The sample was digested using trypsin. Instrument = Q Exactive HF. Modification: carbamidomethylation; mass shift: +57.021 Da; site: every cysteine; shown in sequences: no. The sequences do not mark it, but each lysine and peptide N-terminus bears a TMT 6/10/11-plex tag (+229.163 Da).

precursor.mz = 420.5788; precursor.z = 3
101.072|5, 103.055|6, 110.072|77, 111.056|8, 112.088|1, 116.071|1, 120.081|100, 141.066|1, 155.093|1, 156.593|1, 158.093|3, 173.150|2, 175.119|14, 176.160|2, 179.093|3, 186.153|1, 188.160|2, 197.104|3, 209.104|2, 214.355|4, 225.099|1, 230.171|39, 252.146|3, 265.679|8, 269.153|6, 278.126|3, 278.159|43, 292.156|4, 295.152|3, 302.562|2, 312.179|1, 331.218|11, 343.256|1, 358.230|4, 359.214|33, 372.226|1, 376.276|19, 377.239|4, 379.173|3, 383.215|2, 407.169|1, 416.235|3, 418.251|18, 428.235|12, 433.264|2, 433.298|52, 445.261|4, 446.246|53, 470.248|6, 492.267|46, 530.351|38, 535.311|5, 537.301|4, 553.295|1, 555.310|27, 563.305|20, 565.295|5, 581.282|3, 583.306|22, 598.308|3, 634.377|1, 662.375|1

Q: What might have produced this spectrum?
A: ESHFPGK (0.98)

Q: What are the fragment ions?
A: Imm-H 110.072; Imm-F 120.081; int SH-CO 197.104; int SH 225.099; cleaved tag 230.171; y(3)^2 265.679; b(3)^2 292.156; a(1) 331.218; b(1) 359.214; y(1) 376.276; a(2) 418.251; b(2)-H2O 428.235; y(2) 433.298; b(2) 446.246; y(3) 530.351; a(3) 555.310; b(3)-H2O 565.295; b(3) 583.306

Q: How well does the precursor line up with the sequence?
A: theoretical_mz=420.5765; error=+5.6 ppm.

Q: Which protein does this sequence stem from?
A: Nexilin (Nexn, Q7TPW1), residues 171 to 177.

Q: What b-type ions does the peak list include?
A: b1, b2 and b3.

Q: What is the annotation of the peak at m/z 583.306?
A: At m/z 583.306: b(3), corresponding to the first 3 residues (ESH), charge 1+.